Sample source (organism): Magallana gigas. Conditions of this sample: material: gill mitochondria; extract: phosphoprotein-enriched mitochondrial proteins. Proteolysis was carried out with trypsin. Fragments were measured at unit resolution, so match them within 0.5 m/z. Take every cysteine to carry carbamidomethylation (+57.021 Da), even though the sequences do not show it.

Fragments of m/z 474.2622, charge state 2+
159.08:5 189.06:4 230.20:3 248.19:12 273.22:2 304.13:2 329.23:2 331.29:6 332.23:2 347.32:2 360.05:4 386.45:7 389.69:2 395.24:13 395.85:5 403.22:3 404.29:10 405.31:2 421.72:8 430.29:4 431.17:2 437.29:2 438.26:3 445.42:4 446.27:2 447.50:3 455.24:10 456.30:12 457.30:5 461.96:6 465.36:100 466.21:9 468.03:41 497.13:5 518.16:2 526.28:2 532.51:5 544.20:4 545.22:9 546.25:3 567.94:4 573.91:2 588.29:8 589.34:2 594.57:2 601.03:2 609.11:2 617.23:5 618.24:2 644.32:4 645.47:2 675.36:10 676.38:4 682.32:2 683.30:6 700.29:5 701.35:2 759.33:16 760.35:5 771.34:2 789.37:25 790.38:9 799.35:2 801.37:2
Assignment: SANSLAGVTK (confidence 0.99)
Modifications: none | Error: +1.6 ppm | Intensity explained: 56% | Cleavages seen: 7 of 9 | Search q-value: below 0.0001 | Species: Magallana gigas
Fragment annotation: 248.19 [y2 +TK] | 347.32 [y3 +V] | 404.29 [y4 +G] | 588.29 [y6 +LA] | 675.36 [y7 +S] | 789.37 [y8 +N] | 395.24 [y8++] | 159.08 [b2 +SA] | 360.05 [b4 +NS] | 544.20 [b6 +LA] | 700.29 [b8 +GV] | 801.37 [b9 +T] | 230.20 [y2-H2O] | 421.72 [y9-H2O++] | 455.24 [b5-H2O] | 526.28 [b6-H2O] | 682.32 [b8-H2O] | 683.30 [b8-NH3] | 465.36 [precursor-H2O++] | 405.31 [y4 13C] | 589.34 [y6 13C] | 676.38 [y7 13C] | 701.35 [b8 13C] | 790.38 [y8 13C]